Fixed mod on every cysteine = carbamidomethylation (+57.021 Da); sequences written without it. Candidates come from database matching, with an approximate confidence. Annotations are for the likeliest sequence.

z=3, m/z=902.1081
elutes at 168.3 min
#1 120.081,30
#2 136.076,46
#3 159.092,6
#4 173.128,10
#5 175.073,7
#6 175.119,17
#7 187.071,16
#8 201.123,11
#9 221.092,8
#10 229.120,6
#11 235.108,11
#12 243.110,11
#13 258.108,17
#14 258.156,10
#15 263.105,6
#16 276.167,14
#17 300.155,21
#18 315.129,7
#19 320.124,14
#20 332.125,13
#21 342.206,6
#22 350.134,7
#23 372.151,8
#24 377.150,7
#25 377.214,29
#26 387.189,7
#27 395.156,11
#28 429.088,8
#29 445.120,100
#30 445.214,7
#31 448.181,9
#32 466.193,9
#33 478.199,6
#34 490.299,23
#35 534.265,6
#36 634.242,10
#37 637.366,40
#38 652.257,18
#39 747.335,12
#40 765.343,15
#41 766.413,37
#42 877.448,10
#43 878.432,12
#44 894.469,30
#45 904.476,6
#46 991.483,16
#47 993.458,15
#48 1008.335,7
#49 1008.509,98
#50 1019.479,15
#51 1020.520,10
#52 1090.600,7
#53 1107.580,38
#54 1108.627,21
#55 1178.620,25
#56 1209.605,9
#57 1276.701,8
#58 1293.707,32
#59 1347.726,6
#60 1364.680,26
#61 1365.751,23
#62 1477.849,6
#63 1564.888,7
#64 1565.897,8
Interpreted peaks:
- 175.12: y1 +R
- 276.17: y2 +T
- 377.21: y3 +T
- 490.30: y4 +L
- 637.37: y5 +F
- 766.41: y6 +E
- 894.47: y7 +Q
- 1008.51: y8 +N
- 1107.58: y9 +V
- 1178.62: y10 +A
- 1364.68: y12 +AD
- 175.07: b2 +SS
- 395.16: b4 +YG
- 466.19: b5 +A
- 652.26: b7 +GE
- 765.34: b8 +L
- 878.43: b9 +L
- 993.46: b10 +D
- 258.16: y2-H2O
- 877.45: y7-NH3
- 991.48: y8-NH3
- 320.12: b3-H2O
- 377.15: b4-H2O
- 448.18: b5-H2O
- 634.24: b7-H2O
- 747.34: b8-H2O
- 173.13: SL-CO internal
- 187.07: GE internal
- 201.12: SL internal
- 221.09: YG internal
- 229.12: LD internal
- 235.11: FS internal
- 243.11: NQ internal
- 258.11: QE internal
- 263.11: DF internal
- 300.16: GEL internal
- 315.13: GAGE internal
- 332.13: DFS-H2O internal
- 342.21: LLD internal
- 350.13: DFS internal
- 372.15: NQE internal
- 387.19: SLAD internal
- 120.08: immonium F
- 136.08: immonium Y
Plausible peptides:
1) SSYGAGELLDFSLADAVNQEFLTTR	very strong, 99%
PTMs: none | Chemical formula: C119H182N30O42 | Precursor error: -0.1 ppm | Matched intensity: 73% | Bond coverage: 18 of 24 | Organism: Homo sapiens | Neutral mass: 2703.302 Da | Cleavage: one end was not made by the enzyme | Order not fixed by the main ion series: Y3-G4, G6-E7, F11-L13, A14-D15

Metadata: Sample origin: Homo sapiens. The sample: material: umbilical artery; treatment: native (not decellularized). Protease for the digest: trypsin. Instrument: LTQ, HCD.